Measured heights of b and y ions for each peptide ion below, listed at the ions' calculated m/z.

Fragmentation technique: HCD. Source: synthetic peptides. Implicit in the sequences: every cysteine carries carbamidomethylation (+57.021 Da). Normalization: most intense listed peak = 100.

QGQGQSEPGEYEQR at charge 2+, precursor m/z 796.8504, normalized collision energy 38
m/z = 175.119 intensity = 12.0 annotation = y1
m/z = 186.087 intensity = 17.0 annotation = b2
m/z = 303.178 intensity = 25.0 annotation = y2
m/z = 314.146 intensity = 9.0 annotation = b3
m/z = 371.167 intensity = 9.0 annotation = b4
m/z = 432.220 intensity = 5.0 annotation = y3
m/z = 439.704 intensity = 4.0 annotation = y7(2+)
m/z = 595.283 intensity = 18.0 annotation = y4
m/z = 724.326 intensity = 3.0 annotation = y5
m/z = 781.348 intensity = 8.0 annotation = y6
m/z = 878.400 intensity = 100.0 annotation = y7
m/z = 1007.443 intensity = 9.0 annotation = y8
m/z = 1094.475 intensity = 24.0 annotation = y9
m/z = 1222.533 intensity = 3.0 annotation = y10
m/z = 1279.555 intensity = 12.0 annotation = y11
m/z = 1407.614 intensity = 1.0 annotation = y12

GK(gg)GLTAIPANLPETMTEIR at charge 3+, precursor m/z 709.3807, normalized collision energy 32
m/z = 175.119 intensity = 9.0 annotation = y1
m/z = 288.203 intensity = 9.0 annotation = y2
m/z = 300.167 intensity = 5.0 annotation = b2
m/z = 417.246 intensity = 2.0 annotation = y3
m/z = 470.272 intensity = 4.0 annotation = b4
m/z = 488.742 intensity = 17.0 annotation = y8(2+)
m/z = 518.293 intensity = 5.0 annotation = y4
m/z = 519.291 intensity = 2.0 annotation = b10(2+)
m/z = 571.320 intensity = 3.0 annotation = b5
m/z = 575.833 intensity = 1.0 annotation = b11(2+)
m/z = 624.359 intensity = 2.0 annotation = b12(2+)
m/z = 642.357 intensity = 12.0 annotation = b6
m/z = 649.334 intensity = 7.0 annotation = y5
m/z = 686.350 intensity = 5.0 annotation = y12(2+)
m/z = 739.404 intensity = 1.0 annotation = b14(2+)
m/z = 750.381 intensity = 21.0 annotation = y6
m/z = 755.441 intensity = 32.0 annotation = b7
m/z = 879.424 intensity = 15.0 annotation = y7
m/z = 923.531 intensity = 5.0 annotation = b9
m/z = 976.477 intensity = 100.0 annotation = y8
m/z = 1037.574 intensity = 11.0 annotation = b10
m/z = 1089.561 intensity = 5.0 annotation = y9
m/z = 1150.658 intensity = 4.0 annotation = b11
m/z = 1203.604 intensity = 5.0 annotation = y10
m/z = 1274.641 intensity = 2.0 annotation = y11
m/z = 1371.694 intensity = 5.0 annotation = y12

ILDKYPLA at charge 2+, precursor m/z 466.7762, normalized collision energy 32
m/z = 203.139 intensity = 11.0 annotation = y2
m/z = 227.175 intensity = 22.0 annotation = b2
m/z = 300.192 intensity = 100.0 annotation = y3
m/z = 342.202 intensity = 4.0 annotation = b3
m/z = 365.710 intensity = 7.0 annotation = b6(2+)
m/z = 463.255 intensity = 39.0 annotation = y4
m/z = 470.297 intensity = 12.0 annotation = b4
m/z = 591.350 intensity = 6.0 annotation = y5
m/z = 633.361 intensity = 30.0 annotation = b5
m/z = 706.377 intensity = 34.0 annotation = y6
m/z = 730.413 intensity = 17.0 annotation = b6
m/z = 819.461 intensity = 18.0 annotation = y7
m/z = 843.497 intensity = 3.0 annotation = b7